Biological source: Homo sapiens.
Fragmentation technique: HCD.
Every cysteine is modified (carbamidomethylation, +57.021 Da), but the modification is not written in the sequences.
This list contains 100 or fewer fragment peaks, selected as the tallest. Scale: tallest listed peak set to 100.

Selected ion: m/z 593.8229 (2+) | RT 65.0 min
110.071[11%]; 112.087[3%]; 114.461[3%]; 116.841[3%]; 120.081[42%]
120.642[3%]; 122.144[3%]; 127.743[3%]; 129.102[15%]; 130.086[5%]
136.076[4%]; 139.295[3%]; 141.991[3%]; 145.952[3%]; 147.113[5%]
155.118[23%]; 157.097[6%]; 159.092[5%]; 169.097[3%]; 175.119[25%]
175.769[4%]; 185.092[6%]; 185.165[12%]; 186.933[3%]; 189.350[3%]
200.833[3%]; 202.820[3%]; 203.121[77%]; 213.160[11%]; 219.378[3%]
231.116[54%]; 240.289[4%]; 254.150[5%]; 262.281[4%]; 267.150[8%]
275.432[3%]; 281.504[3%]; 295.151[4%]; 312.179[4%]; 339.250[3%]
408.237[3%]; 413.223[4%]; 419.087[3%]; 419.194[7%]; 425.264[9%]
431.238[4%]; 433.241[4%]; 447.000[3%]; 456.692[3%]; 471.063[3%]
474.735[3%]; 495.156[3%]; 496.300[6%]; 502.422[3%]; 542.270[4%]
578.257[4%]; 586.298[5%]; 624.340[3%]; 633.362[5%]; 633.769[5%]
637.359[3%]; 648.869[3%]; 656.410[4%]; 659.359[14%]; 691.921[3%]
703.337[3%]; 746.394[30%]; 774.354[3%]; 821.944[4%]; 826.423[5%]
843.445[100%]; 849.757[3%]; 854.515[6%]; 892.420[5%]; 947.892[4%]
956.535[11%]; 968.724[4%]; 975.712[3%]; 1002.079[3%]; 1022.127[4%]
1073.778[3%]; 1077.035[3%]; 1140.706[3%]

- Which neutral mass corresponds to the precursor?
  A neutral mass of 1185.631 Da follows from (m/z − 1.00728) × 2.

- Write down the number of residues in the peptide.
  Length: 10 residues.

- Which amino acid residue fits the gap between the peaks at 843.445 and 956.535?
  Measured gap 113.090 versus residue mass 113.084: a match to leucine or isoleucine (L/I).

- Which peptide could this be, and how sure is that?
  #1 VMIPSYALHR (0.99)

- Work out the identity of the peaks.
  y7: 843.45
a2: 203.12
b2: 231.12
y6: 746.39
y1: 175.12
y5: 659.36
y8: 956.54
imm H: 110.07
y3: 425.26
internal-PSYA: 419.19
internal-PS: 185.09
y4: 496.30
internal-PS-CO: 157.10
y7-NH3: 826.42
y2-NH3: 295.15
imm Y: 136.08
y2: 312.18
y7-H2O 2+: 413.22
imm R-NH3: 112.09
y3-NH3: 408.24

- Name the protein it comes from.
  Cytochrome P450 3A4 (CYP3A4, P08684), residues 394 to 403.

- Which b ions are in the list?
  b2.